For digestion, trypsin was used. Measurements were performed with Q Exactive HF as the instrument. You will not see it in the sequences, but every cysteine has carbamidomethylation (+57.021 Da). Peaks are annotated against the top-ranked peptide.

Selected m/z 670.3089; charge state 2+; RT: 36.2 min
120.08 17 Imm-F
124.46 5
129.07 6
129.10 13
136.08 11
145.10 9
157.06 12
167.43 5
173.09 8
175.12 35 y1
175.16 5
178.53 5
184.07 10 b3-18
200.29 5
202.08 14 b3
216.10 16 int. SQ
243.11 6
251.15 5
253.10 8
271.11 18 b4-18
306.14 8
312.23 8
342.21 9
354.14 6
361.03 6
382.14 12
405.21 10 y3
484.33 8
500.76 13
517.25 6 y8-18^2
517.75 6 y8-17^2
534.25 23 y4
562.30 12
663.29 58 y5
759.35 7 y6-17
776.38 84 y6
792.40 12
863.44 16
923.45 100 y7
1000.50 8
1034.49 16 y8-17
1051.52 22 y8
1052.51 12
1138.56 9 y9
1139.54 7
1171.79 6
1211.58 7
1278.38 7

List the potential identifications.
GGSSQFLEETER (0.99)